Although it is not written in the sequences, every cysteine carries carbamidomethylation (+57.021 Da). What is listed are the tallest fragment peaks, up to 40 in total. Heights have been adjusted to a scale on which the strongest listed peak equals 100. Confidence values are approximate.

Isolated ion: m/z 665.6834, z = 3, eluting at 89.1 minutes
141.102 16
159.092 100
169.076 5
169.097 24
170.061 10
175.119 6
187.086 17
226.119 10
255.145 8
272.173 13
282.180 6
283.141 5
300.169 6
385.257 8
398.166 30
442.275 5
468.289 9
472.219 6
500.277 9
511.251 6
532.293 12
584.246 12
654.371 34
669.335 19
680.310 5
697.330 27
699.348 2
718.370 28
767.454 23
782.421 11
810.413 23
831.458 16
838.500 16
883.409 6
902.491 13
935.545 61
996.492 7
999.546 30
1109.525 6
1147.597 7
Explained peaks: 175.119 [y1+ +R], 272.173 [y2+ +P], 385.257 [y3+ +L], 532.293 [y4+ +M[+15.9949]], 718.370 [y5+ +W], 831.458 [y6+ +I], 902.491 [y7+ +A], 999.546 [y8+ +P], 500.277 [y8++], 511.251 [b5+], 697.330 [b6+ +W], 810.413 [b7+ +I], 996.492 [b8+ +W], 255.145 [y2-NH3+], 654.371 [y5-CH4SO+], 767.454 [y6-CH4SO+], 838.500 [y7-CH4SO+], 935.545 [y8-CH4SO+], 680.310 [b6-NH3+], 669.335 [a6+], 782.421 [a7+], 141.102 [PA-CO internal], 169.097 [PA internal], 226.119 [PQ internal], 282.180 [PAI internal], 283.141 [PQG internal], 300.169 [WI internal], 398.166 [PQGD internal], 472.219 [GDWI internal], 584.246 [PQGDW internal], 159.092 [immonium W]
Hits:
1. IPQGDWIWPAIWM[+15.9949]LPR	near certain, 99%
PTMs: oxidation on M13
Theoretical neutral mass: 1994.0237 Da
Intensity explained: 90%
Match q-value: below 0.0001
Precursor neutral mass: 1994.028 Da
Stretches of unproven order: I1-D5

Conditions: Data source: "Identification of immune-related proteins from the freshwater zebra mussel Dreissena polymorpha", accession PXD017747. The biological material was derived from Dreissena polymorpha. The proteins were cleaved with trypsin. For these measurements the instrument was Q Exactive HF.